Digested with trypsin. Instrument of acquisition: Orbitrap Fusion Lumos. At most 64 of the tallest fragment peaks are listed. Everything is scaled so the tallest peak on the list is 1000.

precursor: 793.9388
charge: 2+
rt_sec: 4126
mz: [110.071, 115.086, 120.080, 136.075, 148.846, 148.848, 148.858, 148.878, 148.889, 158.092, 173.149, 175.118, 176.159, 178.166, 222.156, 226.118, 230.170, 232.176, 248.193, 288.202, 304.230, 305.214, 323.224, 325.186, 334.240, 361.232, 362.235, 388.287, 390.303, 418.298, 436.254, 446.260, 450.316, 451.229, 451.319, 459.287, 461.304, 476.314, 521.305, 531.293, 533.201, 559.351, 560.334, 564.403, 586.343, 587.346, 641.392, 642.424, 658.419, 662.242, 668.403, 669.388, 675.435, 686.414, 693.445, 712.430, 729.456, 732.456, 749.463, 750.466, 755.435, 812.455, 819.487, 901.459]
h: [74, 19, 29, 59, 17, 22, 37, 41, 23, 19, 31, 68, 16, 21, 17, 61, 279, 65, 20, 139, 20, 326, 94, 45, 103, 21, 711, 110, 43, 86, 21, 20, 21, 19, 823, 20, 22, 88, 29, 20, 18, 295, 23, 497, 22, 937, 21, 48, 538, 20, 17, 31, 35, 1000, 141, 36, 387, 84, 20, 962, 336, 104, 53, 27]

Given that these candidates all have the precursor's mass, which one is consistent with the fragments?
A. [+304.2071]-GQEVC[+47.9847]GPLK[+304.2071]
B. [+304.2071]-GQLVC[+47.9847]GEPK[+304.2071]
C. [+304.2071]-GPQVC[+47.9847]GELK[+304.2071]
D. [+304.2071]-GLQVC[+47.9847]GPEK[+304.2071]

The answer is C. Matched b and y ions per candidate: 3 for A, 2 for B, 10 for C and 2 for D.

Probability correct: 90%
Peak assignments: 226.118: int(PQ); 305.214: tag ion; 325.186: int(PQV); 334.240: a(1)+; 362.235: b(1)+; 451.229: y(5)++; 451.319: y(1)+; 459.287: b(2)+; 533.201: int(PQVC[+47.9847]G); 559.351: a(3)+; 564.403: y(2)+; 587.346: b(3)+; 658.419: a(4)+; 662.242: int(PQVC[+47.9847]GE); 668.403: b(4)-H2O+; 669.388: b(4)-NH3+; 675.435: y(3)-H2O+; 686.414: b(4)+; 693.445: y(3)+; 732.456: y(4)-H2O+; 750.466: y(4)+; 901.459: y(5)+